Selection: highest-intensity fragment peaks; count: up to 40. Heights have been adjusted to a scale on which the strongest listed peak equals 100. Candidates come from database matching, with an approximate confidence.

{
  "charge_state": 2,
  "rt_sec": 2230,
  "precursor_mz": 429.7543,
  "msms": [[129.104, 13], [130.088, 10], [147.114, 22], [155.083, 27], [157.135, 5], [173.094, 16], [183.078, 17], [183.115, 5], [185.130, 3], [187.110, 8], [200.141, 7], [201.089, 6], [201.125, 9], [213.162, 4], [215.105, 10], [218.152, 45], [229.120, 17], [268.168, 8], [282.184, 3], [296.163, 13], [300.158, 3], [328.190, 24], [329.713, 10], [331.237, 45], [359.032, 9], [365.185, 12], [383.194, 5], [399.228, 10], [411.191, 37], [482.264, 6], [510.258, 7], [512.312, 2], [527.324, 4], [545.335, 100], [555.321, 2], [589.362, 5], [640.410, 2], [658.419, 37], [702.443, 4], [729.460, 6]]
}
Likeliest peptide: EALDVLAK 0.99
Modified residues: none
Formula: C38H67N9O13
Theoretical neutral mass: 857.4858 Da
Intensity explained: 85%
From protein: Nuclear receptor subfamily 0 group B member 2 (NR0B2, Q15466)
Observed mass: 857.494 Da
Residues the ladder does not order: D4-V5
Annotation: {"y1 +K": 147.114, "y2 +A": 218.152, "y3 +L": 331.237, "y5 +DV": 545.335, "y6 +L": 658.419, "y6++": 329.713, "y7 +A": 729.460, "b2 +EA": 201.089, "y1-H2O": 129.104, "y1-NH3": 130.088, "y2-H2O": 200.141, "y2-NH3": 201.125, "y5-H2O": 527.324, "y6-H2O": 640.410, "b2-H2O": 183.078, "b3-H2O": 296.163, "b4-H2O": 411.191, "b5-H2O": 510.258, "a2": 173.094, "internal-AL-CO": 157.135, "internal-AL": 185.130, "internal-DV-CO": 187.110, "internal-VL": 213.162, "internal-DV": 215.105, "internal-LD": 229.120, "internal-ALD": 300.158, "internal-LDV": 328.190, "internal-ALDV": 399.228}

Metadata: The origin of the sample is Homo sapiens. The proteins had been digested by trypsin. Fragmented using HCD.